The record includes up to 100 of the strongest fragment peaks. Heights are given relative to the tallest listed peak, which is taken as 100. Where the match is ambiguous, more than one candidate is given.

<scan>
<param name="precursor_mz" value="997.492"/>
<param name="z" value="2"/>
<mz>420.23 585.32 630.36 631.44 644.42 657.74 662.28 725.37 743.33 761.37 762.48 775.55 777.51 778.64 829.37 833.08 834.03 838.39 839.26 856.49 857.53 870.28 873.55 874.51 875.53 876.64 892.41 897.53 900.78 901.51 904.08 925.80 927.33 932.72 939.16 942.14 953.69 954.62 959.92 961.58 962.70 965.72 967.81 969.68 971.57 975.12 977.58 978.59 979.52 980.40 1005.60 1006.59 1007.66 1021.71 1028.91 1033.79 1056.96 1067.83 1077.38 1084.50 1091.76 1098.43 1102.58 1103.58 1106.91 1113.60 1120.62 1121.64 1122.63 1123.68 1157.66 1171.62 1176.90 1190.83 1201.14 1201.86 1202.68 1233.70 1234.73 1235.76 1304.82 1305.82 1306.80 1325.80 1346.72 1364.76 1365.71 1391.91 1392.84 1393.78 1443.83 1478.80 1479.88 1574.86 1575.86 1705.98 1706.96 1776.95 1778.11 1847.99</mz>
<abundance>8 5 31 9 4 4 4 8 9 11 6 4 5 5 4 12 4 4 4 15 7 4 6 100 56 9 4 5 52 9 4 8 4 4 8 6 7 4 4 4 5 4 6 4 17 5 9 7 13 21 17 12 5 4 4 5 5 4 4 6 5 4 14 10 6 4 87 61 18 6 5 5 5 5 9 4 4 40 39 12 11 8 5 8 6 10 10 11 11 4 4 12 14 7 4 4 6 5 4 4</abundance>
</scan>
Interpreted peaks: 420.23 (y4), 630.36 (y6 +PL), 777.51 (y7 +F), 1005.60 (y9 +MP), 1120.62 (y10 +D), 1233.70 (y11 +L), 1304.82 (y12 +A), 1391.91 (y13 +S), 1478.80 (y14 +S), 833.08 (y15^2 +W), 897.53 (y16^2 +E), 761.37 (b7), 1364.76 (b12), 1574.86 (b14 +PL), 1705.98 (b15 +M), 1847.99 (b17 +AA), 939.16 (y17-18^2), 585.32 (b5-18), 743.33 (b7-18), 971.57 (b9-18), 1346.72 (b12-18), 1443.83 (b13-18), 961.58 (a9), 856.49 (b8-18 or y8-18), 874.51 (y8 or b8), 1102.58 (b10-18 or y10-18), 631.44 (y6+i), 762.48 (b7+i), 1006.59 (y9+i), 1121.64 (y10+i), 1234.73 (y11+i), 1305.82 (y12+i), 1365.71 (b12+i), 1392.84 (y13+i), 1479.88 (y14+i), 1575.86 (b14+i)
Sequences that fit:
1. VTEWSSALDMPFPLMAAK (prob. 99%)
Chemical formula: C91H140N20O26S2; Explained intensity: 57%; From protein: L-amino acid oxidase catalytic subunit M[alpha] (LAO1, O04923); Order not shown by the fragments: V1-T2, M10-P11, P13-L14

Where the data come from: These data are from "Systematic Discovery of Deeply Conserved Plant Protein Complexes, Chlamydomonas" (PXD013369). Sample origin: Chlamydomonas reinhardtii. Conditions of this sample: run type: fraction series; strain: UTEX 2337 (cell wall-less); material: whole cells; extract: nuclear extract (CelLytic PN kit); method: size exclusion fractionation (BioSep-SEC-s4000), Orbitrap Fusion; fraction: 27. Enzymatic digestion was performed using trypsin. Expect fragment mass errors of up to 0.5 m/z.